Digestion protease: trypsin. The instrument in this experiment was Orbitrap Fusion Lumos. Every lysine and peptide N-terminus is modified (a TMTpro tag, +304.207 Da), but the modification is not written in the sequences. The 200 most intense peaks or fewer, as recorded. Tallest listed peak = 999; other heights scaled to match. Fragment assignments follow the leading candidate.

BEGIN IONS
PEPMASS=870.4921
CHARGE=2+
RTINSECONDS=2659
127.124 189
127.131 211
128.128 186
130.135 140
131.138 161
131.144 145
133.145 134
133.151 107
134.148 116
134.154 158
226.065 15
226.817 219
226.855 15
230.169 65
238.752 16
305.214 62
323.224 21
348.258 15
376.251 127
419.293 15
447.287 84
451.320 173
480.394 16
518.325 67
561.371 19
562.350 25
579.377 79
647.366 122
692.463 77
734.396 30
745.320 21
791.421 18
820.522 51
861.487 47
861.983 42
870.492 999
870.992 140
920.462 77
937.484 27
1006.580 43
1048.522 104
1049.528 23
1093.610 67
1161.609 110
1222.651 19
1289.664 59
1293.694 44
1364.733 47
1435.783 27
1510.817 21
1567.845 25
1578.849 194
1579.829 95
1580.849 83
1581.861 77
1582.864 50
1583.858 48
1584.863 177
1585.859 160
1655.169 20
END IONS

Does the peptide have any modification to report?
No, none to report.

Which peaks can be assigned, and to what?
reporter ion: 127.124
reporter ion: 127.131
reporter ion: 128.128
reporter ion: 130.135
reporter ion: 131.138
reporter ion: 131.144
reporter ion: 133.145
reporter ion: 133.151
reporter ion: 134.148
reporter ion: 134.154
tag ion: 305.214
a1: 348.258
b1: 376.251
a2: 419.293
b2: 447.287
y1: 451.320
b3: 518.325
y2-H2O: 561.371
y2-NH3: 562.350
y2: 579.377
b4: 647.366
y3: 692.463
b5: 734.396
b6: 791.421
y4: 820.522
prec-H2O^2+: 861.487
prec-H2O^2+ M+1: 861.983
prec^2+: 870.492
prec^2+ M+1: 870.992
b7: 920.462
y6: 1006.580
b8: 1048.522
b8 M+1: 1049.528
y7: 1093.610
b9: 1161.609
y8: 1222.651
b10: 1289.664
y9: 1293.694
y10: 1364.733

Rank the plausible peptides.
AAAESGEQLQK
Confidence in the match: 99%

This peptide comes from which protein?
Methyl-accepting transducer domain-containing protein (B9G79_17005, A0A1Z3NCH8), residues 384 to 394.

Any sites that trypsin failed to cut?
Missed cleavages: none.

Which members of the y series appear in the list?
y1, y2, y3, y4, y6, y7, y8, y9 and y10.